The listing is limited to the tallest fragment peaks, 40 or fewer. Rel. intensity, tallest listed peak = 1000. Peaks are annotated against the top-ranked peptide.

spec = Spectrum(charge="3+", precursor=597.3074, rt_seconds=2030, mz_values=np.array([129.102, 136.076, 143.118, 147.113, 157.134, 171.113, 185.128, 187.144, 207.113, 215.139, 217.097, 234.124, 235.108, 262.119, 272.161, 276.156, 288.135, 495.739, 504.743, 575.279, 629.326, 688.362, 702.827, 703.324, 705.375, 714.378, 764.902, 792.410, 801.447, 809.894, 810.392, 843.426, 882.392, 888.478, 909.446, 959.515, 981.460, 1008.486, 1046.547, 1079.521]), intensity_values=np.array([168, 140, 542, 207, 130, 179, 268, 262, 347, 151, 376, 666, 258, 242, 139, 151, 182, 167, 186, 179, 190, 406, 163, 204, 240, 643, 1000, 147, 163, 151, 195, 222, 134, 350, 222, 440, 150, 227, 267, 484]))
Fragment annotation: 764.902 y15^2 | 234.124 a2 | 714.378 y14^2 | 262.119 b2 | 705.375 y14-H2O^2 | 147.113 y1 | 129.102 y1-H2O | 276.156 y2 | 272.161 int. TGI
Leading candidate: NFTGILREPTGAAGEEK
ID confidence: highly likely, 90%
Modifications: none
Formula: C77H124N22O27
Precursor error: -0.1 ppm
Share of listed intensity explained: 32%
Measured neutral mass: 1788.900 Da
Order not fixed by the main ion series: N1-F2, G4-E15

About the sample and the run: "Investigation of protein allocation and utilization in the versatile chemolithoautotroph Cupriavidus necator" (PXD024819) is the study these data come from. Sample organism: Cupriavidus necator H16. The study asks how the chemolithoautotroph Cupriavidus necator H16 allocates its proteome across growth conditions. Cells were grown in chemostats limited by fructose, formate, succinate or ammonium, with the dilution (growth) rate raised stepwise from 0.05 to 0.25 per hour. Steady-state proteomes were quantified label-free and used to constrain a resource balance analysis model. Conditions of this sample: strain: H16 (DSM 428); genome: GCA_000009285.2; material: whole cells; setting: chemostat steady state; medium: minimal medium, ammonium limitation (fructose carbon source); dilution rate: 0.20 per hour. Protease for the digest: trypsin. For these measurements the instrument was Q Exactive HF and fragmentation was done by HCD.